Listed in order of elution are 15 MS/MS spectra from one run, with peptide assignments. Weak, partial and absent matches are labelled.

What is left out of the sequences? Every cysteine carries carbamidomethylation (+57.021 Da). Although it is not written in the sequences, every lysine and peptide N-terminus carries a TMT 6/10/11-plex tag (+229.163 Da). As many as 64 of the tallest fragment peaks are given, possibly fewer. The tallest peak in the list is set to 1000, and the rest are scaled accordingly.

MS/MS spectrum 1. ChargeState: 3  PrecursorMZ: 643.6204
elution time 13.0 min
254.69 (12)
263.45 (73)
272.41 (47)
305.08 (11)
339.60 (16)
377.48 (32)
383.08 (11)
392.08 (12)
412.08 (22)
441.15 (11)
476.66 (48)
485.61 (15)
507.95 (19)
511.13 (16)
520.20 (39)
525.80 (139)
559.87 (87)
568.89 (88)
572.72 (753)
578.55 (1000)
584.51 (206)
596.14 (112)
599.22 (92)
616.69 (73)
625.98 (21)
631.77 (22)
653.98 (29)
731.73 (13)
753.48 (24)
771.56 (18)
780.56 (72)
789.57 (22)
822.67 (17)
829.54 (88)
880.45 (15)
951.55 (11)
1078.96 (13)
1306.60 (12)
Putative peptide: LSGEHS(+79.97)ESST(+79.97)PRPR
Posterior probability: 0.45
Other candidates: LSGEHS(+79.97)ES(+79.97)STPRPR (prob. 0.20); LSGEHS(+79.97)ESS(+79.97)TPRPR (prob. 0.15); LSGEHSES(+79.97)ST(+79.97)PRPR (prob. 0.05)
Too few site-determining ions to place the modification firmly.
Protein match: Pogo transposable element with ZNF domain (POGZ, Q7Z3K3); Protein's organism: Homo sapiens
Fragment assignments (top candidate):
568.89,b8++
559.87,b8-H2O++
616.69,b4
263.45,y4++
780.56,b12-H3PO4++
476.66,b7-H3PO4++
272.41,y2
520.20,b8-H3PO4++
377.48,b5++
653.98,b10-H3PO4++
753.48,b5
412.08,b6-H3PO4++
822.67,b6-H3PO4

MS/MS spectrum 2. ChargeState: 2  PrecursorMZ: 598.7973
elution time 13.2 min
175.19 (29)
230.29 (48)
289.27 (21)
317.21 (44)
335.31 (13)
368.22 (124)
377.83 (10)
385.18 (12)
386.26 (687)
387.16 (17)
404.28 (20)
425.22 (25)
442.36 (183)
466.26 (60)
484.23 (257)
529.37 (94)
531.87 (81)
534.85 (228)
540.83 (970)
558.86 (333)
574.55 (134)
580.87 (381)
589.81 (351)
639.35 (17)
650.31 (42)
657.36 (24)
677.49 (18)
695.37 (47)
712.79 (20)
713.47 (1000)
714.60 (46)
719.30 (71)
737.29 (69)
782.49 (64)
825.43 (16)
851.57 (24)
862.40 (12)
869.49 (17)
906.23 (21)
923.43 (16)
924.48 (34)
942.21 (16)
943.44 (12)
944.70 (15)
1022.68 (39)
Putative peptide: SS(+79.97)PSSPAVR
Posterior probability: 0.98
Other candidates: -
Calculated mass: 1195.5801 Da; Cleavages seen: 6 of 8; Protein match: Trafficking protein particle complex subunit 14 (TRAPPC14, Q8WVR3); Protein's organism: Homo sapiens; Order not fixed by the main ion series: P3-S4, P6-A7
Fragment assignments:
713.47,y7
386.26,b2-H3PO4
589.81,prec-H2O++
484.23,b2
442.36,y4
529.37,y5
737.29,b5-H2O
782.49,y8-H3PO4
466.26,b2-H2O
695.37,y7-H2O
714.60,y7 M+1
317.21,b1
650.31,b4-H2O
1022.68,b8
924.48,b8-H3PO4
175.19,y1
425.22,y4-NH3
657.36,b5-H3PO4
289.27,a1
387.16,b2-H3PO4 M+1
825.43,b7-H3PO4
923.43,b7
862.40,y8-H2O

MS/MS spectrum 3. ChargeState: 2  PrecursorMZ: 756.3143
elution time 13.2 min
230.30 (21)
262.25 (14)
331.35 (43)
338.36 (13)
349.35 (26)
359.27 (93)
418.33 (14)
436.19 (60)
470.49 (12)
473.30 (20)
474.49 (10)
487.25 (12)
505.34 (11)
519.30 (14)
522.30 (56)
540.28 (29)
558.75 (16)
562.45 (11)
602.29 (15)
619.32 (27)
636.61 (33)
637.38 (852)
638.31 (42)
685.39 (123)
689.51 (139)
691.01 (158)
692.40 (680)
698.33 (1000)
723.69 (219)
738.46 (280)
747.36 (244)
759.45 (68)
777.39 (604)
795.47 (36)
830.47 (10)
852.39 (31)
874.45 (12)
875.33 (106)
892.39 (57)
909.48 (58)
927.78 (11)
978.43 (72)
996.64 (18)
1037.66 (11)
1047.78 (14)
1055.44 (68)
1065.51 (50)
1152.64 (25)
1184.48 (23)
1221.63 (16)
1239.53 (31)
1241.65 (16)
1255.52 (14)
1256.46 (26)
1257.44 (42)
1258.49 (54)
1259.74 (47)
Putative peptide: EYDTGGGS(+79.97)SSSR
Posterior probability: 0.55
Other candidates: EYDTGGGSS(+79.97)SSR (prob. 0.35); EYDTGGGSSS(+79.97)SR (prob. 0.10)
Too few site-determining ions to place the modification firmly.
Protein match: RNA-binding protein 15 (RBM15, Q96T37); Protein's organism: Homo sapiens
Fragment assignments (top candidate):
637.38,b3
777.39,y9-H3PO4 or b5-H2O
738.46,b4
747.36,prec-H2O++
875.33,y9
359.27,b1
978.43,b8-H3PO4
1055.44,y11-H3PO4
436.19,y4
909.48,b7
892.39,y10-H3PO4
522.30,b2
1065.51,b9-H3PO4
638.31,b3 M+1
795.47,b5
852.39,b6
1239.53,b11-H3PO4
349.35,y3
1152.64,b10-H3PO4
505.34,y5-H3PO4

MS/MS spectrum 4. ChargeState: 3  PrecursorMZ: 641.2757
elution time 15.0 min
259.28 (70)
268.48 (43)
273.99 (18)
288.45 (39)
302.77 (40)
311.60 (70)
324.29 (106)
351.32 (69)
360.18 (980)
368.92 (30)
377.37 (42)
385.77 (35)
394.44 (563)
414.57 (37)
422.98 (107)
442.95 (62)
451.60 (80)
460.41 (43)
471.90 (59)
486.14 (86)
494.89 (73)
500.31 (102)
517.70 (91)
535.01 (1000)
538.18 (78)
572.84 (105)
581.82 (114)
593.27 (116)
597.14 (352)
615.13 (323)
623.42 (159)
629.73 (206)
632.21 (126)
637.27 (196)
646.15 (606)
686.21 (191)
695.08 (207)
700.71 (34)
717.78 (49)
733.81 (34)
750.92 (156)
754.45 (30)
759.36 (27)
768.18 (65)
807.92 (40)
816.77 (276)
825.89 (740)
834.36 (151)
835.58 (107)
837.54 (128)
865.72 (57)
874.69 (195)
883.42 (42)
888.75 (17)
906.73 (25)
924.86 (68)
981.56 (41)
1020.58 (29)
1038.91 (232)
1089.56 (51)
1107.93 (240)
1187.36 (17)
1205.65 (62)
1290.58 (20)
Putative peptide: ERSDSGGS(+79.97)SSEPFDR
Posterior probability: 0.35
Other candidates: ERSDS(+79.97)GGSSSEPFDR (prob. 0.35); ERSDSGGSS(+79.97)SEPFDR (prob. 0.10); ERSDSGGSSS(+79.97)EPFDR (prob. 0.10)
Too few site-determining ions to place the modification firmly.
Protein match: Protein PRRC2A (PRRC2A, P48634); Protein's organism: Homo sapiens
Fragment assignments (top candidate):
646.15,b11-H3PO4++
816.77,b13++
874.69,b14++
686.21,b11-H2O++ or b11-NH3++
837.54,y7
538.18,b9-H3PO4++
768.18,b13-H3PO4++
807.92,b13-H2O++
1020.58,y10-H3PO4
1290.58,b11-H3PO4

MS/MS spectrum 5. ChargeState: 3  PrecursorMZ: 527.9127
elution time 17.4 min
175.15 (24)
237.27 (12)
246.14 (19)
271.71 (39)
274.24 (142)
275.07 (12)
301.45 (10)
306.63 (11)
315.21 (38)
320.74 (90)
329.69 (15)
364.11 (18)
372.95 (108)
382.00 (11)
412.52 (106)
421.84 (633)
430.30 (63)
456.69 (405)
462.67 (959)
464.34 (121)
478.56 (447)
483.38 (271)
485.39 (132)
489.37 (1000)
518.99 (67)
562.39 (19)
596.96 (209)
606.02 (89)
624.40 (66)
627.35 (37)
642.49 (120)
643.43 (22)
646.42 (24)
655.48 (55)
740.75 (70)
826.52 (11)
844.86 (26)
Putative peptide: S(+79.97)RSSDIVSS(+79.97)VR
Posterior probability: 0.25
Other candidates: S(+79.97)RSSDIVS(+79.97)SVR (prob. 0.25); SRS(+79.97)SDIVS(+79.97)SVR (prob. 0.20); SRS(+79.97)SDIVSS(+79.97)VR (prob. 0.20)
Too few site-determining ions to place the modification firmly.
Protein match: GTPase-activating protein and VPS9 domain-containing protein 1 (GAPVD1, Q14C86); Protein's organism: Homo sapiens
Fragment assignments (top candidate):
421.84,b5++
478.56,b6++
274.24,y2
642.49,y6-H3PO4
372.95,b5-H3PO4++
320.74,b3++
606.02,b9-H3PO4++
518.99,b7-H2O++
430.30,y4-H3PO4
655.48,b10-H3PO4++
271.71,b3-H3PO4++
315.21,b4-H3PO4++
627.35,y5
175.15,y1
643.43,y6-H3PO4 M+1

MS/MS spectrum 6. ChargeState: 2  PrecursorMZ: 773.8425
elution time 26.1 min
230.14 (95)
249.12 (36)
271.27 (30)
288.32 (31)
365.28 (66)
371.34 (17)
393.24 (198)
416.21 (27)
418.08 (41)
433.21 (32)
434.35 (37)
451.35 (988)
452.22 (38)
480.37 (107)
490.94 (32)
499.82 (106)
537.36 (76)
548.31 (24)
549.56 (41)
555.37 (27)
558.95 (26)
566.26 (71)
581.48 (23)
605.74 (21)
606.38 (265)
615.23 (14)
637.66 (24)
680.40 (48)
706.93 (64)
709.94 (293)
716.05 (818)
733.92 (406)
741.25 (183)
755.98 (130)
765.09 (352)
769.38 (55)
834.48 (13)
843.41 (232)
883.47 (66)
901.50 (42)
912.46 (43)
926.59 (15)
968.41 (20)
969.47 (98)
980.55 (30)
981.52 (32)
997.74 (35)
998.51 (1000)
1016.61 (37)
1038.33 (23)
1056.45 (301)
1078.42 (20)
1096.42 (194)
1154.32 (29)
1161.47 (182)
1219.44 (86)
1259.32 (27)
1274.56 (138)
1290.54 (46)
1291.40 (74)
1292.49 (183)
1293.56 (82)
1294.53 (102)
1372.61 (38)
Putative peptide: YSGS(+79.97)YNDYLR
Posterior probability: 0.99
Other candidates: -
Calculated mass: 1545.6704 Da; Cleavages seen: 9 of 9; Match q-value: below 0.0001; Protein match: RNA-binding protein 14 (RBM14, Q96PK6); Protein's organism: Homo sapiens; Order not fixed by the main ion series: none
Fragment assignments:
998.51,b7-H3PO4
451.35,y3
765.09,prec-H2O++
1056.45,y9-H3PO4
606.38,b4-H3PO4
843.41,y6
393.24,b1
1096.42,b7
1161.47,b8-H3PO4
1274.56,b9-H3PO4
480.37,b2
969.47,y8-H3PO4
537.36,b3
566.26,y4
365.28,a1
883.47,b6-H3PO4
769.38,b5-H3PO4
680.40,y5
912.46,y7-H3PO4
1372.61,b9
434.35,y3-NH3
981.52,b6
433.21,y3-H2O
288.32,y2
271.27,y2-NH3
548.31,y4-H2O
1078.42,b7-H2O

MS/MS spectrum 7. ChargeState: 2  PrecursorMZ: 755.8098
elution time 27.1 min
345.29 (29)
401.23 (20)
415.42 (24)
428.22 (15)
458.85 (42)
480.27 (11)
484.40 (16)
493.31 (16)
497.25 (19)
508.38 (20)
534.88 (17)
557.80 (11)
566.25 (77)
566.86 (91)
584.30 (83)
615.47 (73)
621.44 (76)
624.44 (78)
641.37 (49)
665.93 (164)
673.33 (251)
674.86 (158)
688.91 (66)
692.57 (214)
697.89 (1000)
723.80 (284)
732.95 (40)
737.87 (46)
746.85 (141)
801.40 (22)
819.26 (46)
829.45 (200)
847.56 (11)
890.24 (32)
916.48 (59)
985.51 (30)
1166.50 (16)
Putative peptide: DYLAHSS(+79.97)M(+15.99)DF
Posterior probability: 0.95
Other candidates: -
Calculated mass: 1509.6050 Da; Cleavages seen: 7 of 9; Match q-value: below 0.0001; Protein match: Probable ATP-dependent RNA helicase DDX41 (DDX41, Q9UJV9); Protein's organism: Homo sapiens; Order not fixed by the main ion series: Y2-L3, M8-D9
Fragment assignments:
673.33,b9++
692.57,b4
829.45,b5
746.85,prec-H2O++
566.86,b8-H3PO4++
584.30,y5-H3PO4
624.44,b9-H3PO4++
621.44,b3
916.48,b6
819.26,y6
458.85,b6++
890.24,y7
985.51,b7-H3PO4
345.29,b1
415.42,b5++
497.25,y4-H3PO4
428.22,y3
480.27,a2

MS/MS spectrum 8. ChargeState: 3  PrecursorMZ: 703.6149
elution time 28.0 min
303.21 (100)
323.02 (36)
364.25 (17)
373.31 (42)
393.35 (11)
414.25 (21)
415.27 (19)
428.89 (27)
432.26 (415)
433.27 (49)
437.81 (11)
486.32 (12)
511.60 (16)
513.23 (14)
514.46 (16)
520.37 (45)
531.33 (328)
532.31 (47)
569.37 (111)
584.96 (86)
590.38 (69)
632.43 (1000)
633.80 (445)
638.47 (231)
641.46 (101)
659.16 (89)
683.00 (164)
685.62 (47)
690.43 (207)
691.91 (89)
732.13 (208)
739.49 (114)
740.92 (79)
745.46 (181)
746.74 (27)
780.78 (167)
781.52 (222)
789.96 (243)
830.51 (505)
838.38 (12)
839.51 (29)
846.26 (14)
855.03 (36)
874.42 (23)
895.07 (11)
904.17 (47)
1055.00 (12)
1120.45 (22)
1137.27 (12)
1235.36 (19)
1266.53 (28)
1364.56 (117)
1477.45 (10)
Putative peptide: YYS(+79.97)DS(+79.97)DDELTVEQR
Posterior probability: 0.40
Other candidates: Y(+79.97)YSDS(+79.97)DDELTVEQR (prob. 0.25); YY(+79.97)SDS(+79.97)DDELTVEQR (prob. 0.25); Y(+79.97)YS(+79.97)DSDDELTVEQR (prob. 0.05)
Too few site-determining ions to place the modification firmly.
Protein match: Biorientation of chromosomes in cell division protein 1-like 1 (BOD1L1, Q8NFC6); Protein's organism: Homo sapiens
Fragment assignments (top candidate):
632.43,y5
830.51,b11-H2O++
633.80,b8-H3PO4++
432.26,y3
531.33,y4
789.96,b10++
690.43,b9-H3PO4++
745.46,y6
780.78,b10-H2O++
683.00,b8++
1364.56,b8
739.49,b9++
569.37,b7-H3PO4++
303.21,y2
740.92,b10-H3PO4++
433.27,y3 M+1
904.17,b12++
532.31,y4 M+1
373.31,y6++
855.03,b12-H3PO4++
839.51,b11++
1266.53,b8-H3PO4
428.89,y7-H2O++
874.42,y7
1120.45,b6
414.25,y3-H2O
1235.36,b7
838.38,b4
1477.45,b9

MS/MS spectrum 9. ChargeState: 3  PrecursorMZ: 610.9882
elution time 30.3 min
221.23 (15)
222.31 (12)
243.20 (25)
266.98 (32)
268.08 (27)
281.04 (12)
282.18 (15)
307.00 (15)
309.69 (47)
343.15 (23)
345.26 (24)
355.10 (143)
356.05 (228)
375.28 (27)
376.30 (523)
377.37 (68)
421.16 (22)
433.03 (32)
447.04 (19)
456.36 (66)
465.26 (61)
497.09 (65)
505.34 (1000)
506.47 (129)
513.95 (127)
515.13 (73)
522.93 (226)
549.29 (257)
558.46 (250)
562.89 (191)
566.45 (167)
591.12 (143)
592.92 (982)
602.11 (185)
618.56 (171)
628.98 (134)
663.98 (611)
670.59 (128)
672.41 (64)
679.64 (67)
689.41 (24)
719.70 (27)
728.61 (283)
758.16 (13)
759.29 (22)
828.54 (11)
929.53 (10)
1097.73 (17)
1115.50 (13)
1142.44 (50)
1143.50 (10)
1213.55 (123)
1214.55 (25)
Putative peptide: LLTDSS(+79.97)TDALEK
Posterior probability: 0.60
Other candidates: LLTDS(+79.97)STDALEK (prob. 0.30); LLTDSST(+79.97)DALEK (prob. 0.05)
Too few site-determining ions to place the modification firmly.
Protein match: Probable helicase senataxin (SETX, Q7Z333); Protein's organism: Homo sapiens
Fragment assignments (top candidate):
505.34,y2
663.98,b10++
376.30,y1
728.61,b11++
558.46,b9-H3PO4++
522.93,b8-H3PO4++
562.89,b8-H2O++
618.56,y3
628.98,y9-H2O++
506.47,y2 M+1
1213.55,b9
377.37,y1 M+1
456.36,b2
465.26,b7-H3PO4++
1142.44,b8
309.69,y3++
1214.55,b9 M+1
689.41,y4
345.26,y4++
343.15,b1
1115.50,b9-H3PO4
828.54,b6-H3PO4
929.53,b7-H3PO4
1143.50,b8 M+1

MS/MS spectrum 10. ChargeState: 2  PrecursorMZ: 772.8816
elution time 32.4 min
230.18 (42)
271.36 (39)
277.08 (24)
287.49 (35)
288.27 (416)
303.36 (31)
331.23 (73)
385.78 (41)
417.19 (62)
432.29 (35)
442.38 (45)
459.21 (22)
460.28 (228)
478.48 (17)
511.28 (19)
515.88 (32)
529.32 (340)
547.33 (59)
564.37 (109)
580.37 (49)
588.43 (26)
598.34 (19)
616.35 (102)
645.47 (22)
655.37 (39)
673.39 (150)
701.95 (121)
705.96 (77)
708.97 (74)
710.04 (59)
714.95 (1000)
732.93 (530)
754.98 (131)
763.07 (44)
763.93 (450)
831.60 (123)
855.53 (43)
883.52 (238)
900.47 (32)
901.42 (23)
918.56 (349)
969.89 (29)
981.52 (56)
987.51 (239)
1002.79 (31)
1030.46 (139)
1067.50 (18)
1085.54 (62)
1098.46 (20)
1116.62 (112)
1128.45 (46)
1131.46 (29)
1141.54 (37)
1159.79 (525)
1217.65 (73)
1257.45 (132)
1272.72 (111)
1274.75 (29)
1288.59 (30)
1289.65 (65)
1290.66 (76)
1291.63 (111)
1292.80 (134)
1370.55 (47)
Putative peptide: TES(+79.97)SGPLFELR
Posterior probability: 0.75
Other candidates: TESS(+79.97)GPLFELR (prob. 0.25)
Too few site-determining ions to place the modification firmly.
Protein match: Nck-associated protein 5 (NCKAP5, O14513); Protein's organism: Homo sapiens
Fragment assignments (top candidate):
763.93,prec-H2O++
288.27,y2
918.56,y8
529.32,b3-H3PO4
987.51,y9-H3PO4
883.52,b7-H3PO4
460.28,b2
673.39,b5-H3PO4
1030.46,b8-H3PO4
831.60,y7
1116.62,y10-H3PO4
1272.72,b10-H3PO4
564.37,y4
616.35,b4-H3PO4
331.23,b1
1085.54,y9
417.19,y3
547.33,y4-NH3
981.52,b7
1370.55,b10
1128.45,b8
442.38,b2-H2O
432.29,a2
900.47,y8-H2O
303.36,a1
901.42,y8-H2O M+1
1067.50,y9-H2O

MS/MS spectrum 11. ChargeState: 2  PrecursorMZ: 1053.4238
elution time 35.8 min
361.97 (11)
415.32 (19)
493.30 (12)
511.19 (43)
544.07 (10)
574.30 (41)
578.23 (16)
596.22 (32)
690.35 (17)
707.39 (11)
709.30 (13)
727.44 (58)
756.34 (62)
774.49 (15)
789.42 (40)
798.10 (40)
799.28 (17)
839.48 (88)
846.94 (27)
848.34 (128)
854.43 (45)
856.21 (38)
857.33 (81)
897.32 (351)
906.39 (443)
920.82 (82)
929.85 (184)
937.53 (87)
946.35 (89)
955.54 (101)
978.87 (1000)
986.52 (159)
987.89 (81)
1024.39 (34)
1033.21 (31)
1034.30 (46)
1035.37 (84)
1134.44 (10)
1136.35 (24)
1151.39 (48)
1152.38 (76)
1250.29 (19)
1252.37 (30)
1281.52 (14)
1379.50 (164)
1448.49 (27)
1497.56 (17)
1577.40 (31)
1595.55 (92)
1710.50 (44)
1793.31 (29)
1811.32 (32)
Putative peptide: SQES(+79.97)LTS(+79.97)QESEDTYL
Posterior probability: 0.70
Other candidates: SQES(+79.97)LT(+79.97)SQESEDTYL (prob. 0.20); S(+79.97)QESLTS(+79.97)QESEDTYL (prob. 0.05)
Too few site-determining ions to place the modification firmly.
Protein match: TBC1 domain family member 10A (TBC1D10A, Q9BXI6); Protein's organism: Homo sapiens
Fragment assignments (top candidate):
1379.50,b9
955.54,b6
1595.55,b11
937.53,b6-H2O
857.33,b6-H3PO4
1152.38,b8-H3PO4
756.34,b5-H3PO4
727.44,y6
1151.39,y9
854.43,b5
1710.50,b12
511.19,y4
574.30,b3
856.21,y7
1024.39,b7-H3PO4
1252.37,y10
1448.49,b10-H2O
1497.56,b11-H3PO4
1281.52,b9-H3PO4
709.30,y6-H2O

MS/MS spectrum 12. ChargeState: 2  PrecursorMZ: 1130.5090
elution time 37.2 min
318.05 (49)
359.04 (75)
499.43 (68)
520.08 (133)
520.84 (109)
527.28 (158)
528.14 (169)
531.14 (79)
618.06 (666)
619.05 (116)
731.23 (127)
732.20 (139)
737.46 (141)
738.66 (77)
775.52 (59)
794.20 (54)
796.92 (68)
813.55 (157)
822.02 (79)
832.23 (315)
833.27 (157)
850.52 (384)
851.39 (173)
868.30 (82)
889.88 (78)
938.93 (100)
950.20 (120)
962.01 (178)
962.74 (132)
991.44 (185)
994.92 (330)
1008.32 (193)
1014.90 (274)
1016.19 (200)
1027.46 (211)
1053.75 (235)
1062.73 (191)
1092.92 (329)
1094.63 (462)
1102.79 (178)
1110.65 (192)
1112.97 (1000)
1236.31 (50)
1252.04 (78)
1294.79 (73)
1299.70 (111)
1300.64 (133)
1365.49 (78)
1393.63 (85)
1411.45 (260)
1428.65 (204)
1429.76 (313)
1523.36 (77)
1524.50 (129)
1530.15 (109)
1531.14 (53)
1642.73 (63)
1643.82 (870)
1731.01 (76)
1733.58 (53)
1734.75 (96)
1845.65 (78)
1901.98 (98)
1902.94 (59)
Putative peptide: EPAPLLSAQYETLSDS(+79.97)DD
Posterior probability: 0.65
Other candidates: EPAPLLSAQYETLS(+79.97)DSDD (prob. 0.30)
Too few site-determining ions to place the modification firmly.
Protein match: Nuclear receptor corepressor 1 (NCOR1, O75376); Protein's organism: Homo sapiens
Fragment assignments (top candidate):
618.06,y5
850.52,b6
832.23,y7
1428.65,b11
851.39,b6 M+1
527.28,b3
833.27,y7 M+1
737.46,b5
520.08,y5-H3PO4
731.23,y6
619.05,y5 M+1
1299.70,b10
531.14,y4
359.04,b1
499.43,a3
1642.73,b13
1733.58,y15
318.05,y3-H3PO4

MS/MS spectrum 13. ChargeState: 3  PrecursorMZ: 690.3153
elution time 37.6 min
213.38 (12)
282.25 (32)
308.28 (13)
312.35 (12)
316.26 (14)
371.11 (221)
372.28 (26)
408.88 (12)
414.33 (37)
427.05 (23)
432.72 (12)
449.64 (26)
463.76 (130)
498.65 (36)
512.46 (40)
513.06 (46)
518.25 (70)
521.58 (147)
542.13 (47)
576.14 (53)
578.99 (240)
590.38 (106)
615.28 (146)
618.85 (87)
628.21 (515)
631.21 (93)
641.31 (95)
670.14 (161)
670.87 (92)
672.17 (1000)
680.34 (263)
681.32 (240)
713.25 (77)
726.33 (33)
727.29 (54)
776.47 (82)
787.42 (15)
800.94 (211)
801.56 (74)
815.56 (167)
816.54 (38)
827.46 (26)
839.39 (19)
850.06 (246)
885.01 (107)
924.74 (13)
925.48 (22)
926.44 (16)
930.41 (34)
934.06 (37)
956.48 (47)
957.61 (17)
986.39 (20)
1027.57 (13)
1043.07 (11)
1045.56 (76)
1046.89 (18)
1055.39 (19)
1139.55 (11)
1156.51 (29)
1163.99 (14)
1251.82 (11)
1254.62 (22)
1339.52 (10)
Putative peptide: SSAS(+79.97)APDVDDPEAFPALA
Posterior probability: 0.30
Other candidates: S(+79.97)SASAPDVDDPEAFPALA (prob. 0.30); SS(+79.97)ASAPDVDDPEAFPALA (prob. 0.25)
Too few site-determining ions to place the modification firmly.
Protein match: SERPINE1 mRNA-binding protein 1 (SERBP1, Q8NC51); Protein's organism: Homo sapiens
Fragment assignments (top candidate):
628.21,b10++
850.06,b14++
578.99,b10-H3PO4++
371.11,y4
800.94,b14-H3PO4++
815.56,y8
521.58,b9-H3PO4++
615.28,b5-H3PO4
885.01,b16-H3PO4++
618.85,b10-H2O++
776.47,b13++
713.25,b5
1045.56,y10
518.25,y5
727.29,b13-H3PO4++
816.54,y8 M+1
934.06,b16++
930.41,y9
1156.51,b10-H3PO4
372.28,y4 M+1
827.46,b7-H3PO4
1254.62,b10

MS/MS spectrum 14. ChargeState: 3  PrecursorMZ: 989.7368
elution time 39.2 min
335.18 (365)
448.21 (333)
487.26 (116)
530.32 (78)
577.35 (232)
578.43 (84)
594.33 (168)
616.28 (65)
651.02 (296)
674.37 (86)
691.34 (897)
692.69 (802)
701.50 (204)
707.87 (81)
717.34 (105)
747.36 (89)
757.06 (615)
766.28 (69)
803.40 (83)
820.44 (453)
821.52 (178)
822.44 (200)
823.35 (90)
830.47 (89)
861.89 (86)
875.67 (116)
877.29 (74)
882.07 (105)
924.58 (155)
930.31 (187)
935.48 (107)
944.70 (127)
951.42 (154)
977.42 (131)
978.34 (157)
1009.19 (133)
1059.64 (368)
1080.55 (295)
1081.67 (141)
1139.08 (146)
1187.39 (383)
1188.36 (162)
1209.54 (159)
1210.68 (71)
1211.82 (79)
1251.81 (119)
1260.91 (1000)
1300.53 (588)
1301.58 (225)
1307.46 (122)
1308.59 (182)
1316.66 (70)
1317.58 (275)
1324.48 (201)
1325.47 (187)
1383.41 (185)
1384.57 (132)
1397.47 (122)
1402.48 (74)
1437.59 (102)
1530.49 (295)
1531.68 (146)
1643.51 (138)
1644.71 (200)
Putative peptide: SSS(+79.97)DDEEQLTELDEEMENEICR
Posterior probability: 0.40
Other candidates: SS(+79.97)SDDEEQLTELDEEMENEICR (prob. 0.35); S(+79.97)SSDDEEQLTELDEEMENEICR (prob. 0.25)
Too few site-determining ions to place the modification firmly.
Protein match: Protein SAAL1 (SAAL1, Q96ER3); Protein's organism: Homo sapiens
Fragment assignments (top candidate):
1260.91,b19++
691.34,y5
757.06,b11-H2O++
1300.53,b9
820.44,y6
1187.39,b8
1059.64,b7
335.18,y2
448.21,y3
651.02,b9++
1080.55,y8
1530.49,b11
577.35,y4
1301.58,b9 M+1
701.50,b10++
1324.48,y10
822.44,b12++
1325.47,y10 M+1
930.31,b6
821.52,y6 M+1
1188.36,b8 M+1
1209.54,y9
951.42,y7
1139.08,b17++
1531.68,b11 M+1
1081.67,y8 M+1
1643.51,b12
1009.19,b15++
944.70,b14++
1307.46,y10-NH3
1397.47,b21++
935.48,b14-H2O++
882.07,y14-H2O++
1437.59,y11
674.37,y5-NH3
578.43,y4 M+1
803.40,y6-NH3
1211.82,b19-H3PO4++
530.32,b7++
1210.68,y9 M+1
766.28,b11++

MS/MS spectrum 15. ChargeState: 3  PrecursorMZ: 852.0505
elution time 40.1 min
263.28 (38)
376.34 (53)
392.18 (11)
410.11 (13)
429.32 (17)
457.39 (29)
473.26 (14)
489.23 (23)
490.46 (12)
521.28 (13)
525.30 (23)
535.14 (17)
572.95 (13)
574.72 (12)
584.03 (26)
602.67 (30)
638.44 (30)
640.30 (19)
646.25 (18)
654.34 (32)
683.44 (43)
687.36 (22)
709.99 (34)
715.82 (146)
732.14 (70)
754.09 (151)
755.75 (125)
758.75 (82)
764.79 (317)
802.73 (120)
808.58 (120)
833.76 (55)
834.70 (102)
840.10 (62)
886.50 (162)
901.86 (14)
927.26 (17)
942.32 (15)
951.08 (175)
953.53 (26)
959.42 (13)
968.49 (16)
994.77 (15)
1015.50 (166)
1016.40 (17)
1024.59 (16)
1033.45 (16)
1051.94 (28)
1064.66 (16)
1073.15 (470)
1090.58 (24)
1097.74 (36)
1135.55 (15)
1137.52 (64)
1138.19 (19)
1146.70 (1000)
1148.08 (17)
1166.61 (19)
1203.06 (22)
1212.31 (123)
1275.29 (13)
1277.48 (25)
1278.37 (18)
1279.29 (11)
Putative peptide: NLPS(+79.97)DSQDLGQHGLEEDFML
Posterior probability: 0.60
Other candidates: NLPSDS(+79.97)QDLGQHGLEEDFML (prob. 0.40)
Too few site-determining ions to place the modification firmly.
Protein match: Serglycin (SRGN, P10124); Protein's organism: Homo sapiens
Fragment assignments (top candidate):
1146.70,b18++
1073.15,b17++
951.08,b15++
1015.50,b16++
886.50,b14++
1212.31,b19++
1137.52,b18-H2O++
263.28,y2
1097.74,b18-H3PO4++
654.34,y5
638.44,y11++
457.39,b2
1090.58,y9
525.30,y4
1203.06,b19-H2O++

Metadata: Sample organism: Homo sapiens. RIPA lysis, FASP trypsin/LysC digestion, TMT10-plex labelling, TiO2 and Fe-NTA phosphopeptide enrichment, basic pH RP fractionation into 18 super-fractions, nanoLC C18, Orbitrap Fusion Lumos SPS-MS3. Experimental condition: strain: ALL-5 primary acute lymphoblastic leukemia cells; material: cells (G1 phase, elutriated); health: acute lymphoblastic leukemia; medium: Iscove's Modified Dulbecco's Medium with supplements; extract: phosphopeptide enriched (TiO2 and Fe-NTA). The digestion used trypsin. The spectra were recorded on Orbitrap Fusion Lumos. Low-resolution MS/MS; allow 0.5 m/z on fragment masses.